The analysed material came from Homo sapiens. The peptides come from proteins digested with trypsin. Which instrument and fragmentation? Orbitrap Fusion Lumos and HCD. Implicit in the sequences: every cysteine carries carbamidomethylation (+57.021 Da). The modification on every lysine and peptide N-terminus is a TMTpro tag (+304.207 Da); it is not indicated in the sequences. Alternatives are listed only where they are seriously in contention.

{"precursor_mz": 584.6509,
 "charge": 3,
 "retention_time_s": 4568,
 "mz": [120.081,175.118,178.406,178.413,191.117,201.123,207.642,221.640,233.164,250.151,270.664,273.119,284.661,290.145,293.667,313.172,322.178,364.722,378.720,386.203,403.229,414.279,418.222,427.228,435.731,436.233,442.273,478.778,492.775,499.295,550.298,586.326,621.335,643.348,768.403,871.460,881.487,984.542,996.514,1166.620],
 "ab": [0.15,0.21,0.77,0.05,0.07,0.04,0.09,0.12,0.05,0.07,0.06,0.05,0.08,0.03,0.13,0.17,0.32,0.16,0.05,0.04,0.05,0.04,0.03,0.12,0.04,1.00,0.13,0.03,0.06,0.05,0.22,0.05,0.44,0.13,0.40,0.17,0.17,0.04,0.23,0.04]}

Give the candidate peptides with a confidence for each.
HGSGLDLFAFIDR
P(correct): 0.99
Other candidates: -

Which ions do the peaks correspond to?
* 120.081 = imm F
* 175.118 = y1
* 221.640 = b1 2+
* 250.151 = b2 2+
* 273.119 = y2-NH3
* 284.661 = b3-H2O 2+
* 290.145 = y2
* 293.667 = b3 2+
* 313.172 = b4-H2O 2+
* 322.178 = b4 2+
* 378.720 = b5 2+
* 386.203 = y3-NH3
* 403.229 = y3
* 414.279 = a1
* 427.228 = b6-H2O 2+
* 436.233 = b6 2+
* 442.273 = b1
* 492.775 = b7 2+
* 499.295 = b2
* 550.298 = y4
* 586.326 = b3
* 621.335 = y5
* 643.348 = b4
* 768.403 = y6
* 871.460 = b6
* 881.487 = y7
* 984.542 = b7
* 996.514 = y8
* 1166.620 = y10

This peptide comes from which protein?
PAS domain-containing serine/threonine-protein kinase (PASK, Q96RG2), residues 1084 to 1096.

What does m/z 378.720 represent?
The peak at m/z 378.720 is the ion b5 2+, which here means the first 5 residues (HGSGL), charge 2+.

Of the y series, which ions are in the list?
y1, y2, y3, y4, y5, y6, y7, y8 and y10.

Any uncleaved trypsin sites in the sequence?
Missed sites: 0.